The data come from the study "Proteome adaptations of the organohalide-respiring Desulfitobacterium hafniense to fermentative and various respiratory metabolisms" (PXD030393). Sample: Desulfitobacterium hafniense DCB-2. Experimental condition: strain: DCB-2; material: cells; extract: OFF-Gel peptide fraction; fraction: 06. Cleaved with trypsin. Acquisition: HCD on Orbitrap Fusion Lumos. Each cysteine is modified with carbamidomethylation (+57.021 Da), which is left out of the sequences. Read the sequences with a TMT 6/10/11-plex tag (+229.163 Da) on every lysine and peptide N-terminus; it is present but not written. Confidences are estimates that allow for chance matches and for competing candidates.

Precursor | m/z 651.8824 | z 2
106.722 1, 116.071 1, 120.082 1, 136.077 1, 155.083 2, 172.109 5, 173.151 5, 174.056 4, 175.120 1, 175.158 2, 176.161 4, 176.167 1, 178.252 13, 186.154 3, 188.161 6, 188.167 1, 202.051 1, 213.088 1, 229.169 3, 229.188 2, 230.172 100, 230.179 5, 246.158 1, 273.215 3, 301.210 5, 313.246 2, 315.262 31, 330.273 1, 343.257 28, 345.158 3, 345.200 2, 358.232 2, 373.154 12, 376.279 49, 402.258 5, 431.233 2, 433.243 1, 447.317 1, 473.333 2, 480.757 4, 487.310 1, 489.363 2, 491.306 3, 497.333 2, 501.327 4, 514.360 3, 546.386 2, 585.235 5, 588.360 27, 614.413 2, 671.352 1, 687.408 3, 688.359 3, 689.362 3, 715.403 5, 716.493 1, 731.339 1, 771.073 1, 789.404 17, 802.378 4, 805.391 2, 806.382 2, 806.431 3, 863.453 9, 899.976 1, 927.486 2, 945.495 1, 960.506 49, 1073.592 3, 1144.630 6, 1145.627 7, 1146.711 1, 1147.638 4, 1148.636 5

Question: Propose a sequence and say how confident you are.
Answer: LPGW[+31.9898]PDK (90%)

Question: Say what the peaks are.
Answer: internal PG (155.08), internal PD (213.09), cleaved tag (230.17), a1 (315.26), b1 (343.26), internal PGW[+31.9898] (373.15), y1 (376.28), y6^2+ (480.76), y2 (491.31), b3 (497.33), internal PGW[+31.9898]PD (585.24), y3 (588.36), a4 (687.41), b4 (715.40), y4-NH3 (789.40), y4 (806.43), y5 (863.45), b6 (927.49), y6 (960.51)

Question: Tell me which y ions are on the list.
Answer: y1, y2, y3, y4, y5 and y6.

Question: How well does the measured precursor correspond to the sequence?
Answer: The m/z calculates to 651.8765, so the error is +9.0 ppm.

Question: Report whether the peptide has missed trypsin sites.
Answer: Missed cleavages: none.

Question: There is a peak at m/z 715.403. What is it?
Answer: The identity of the m/z 715.403 peak is b4: the first 4 residues (LPGW), charge 1+.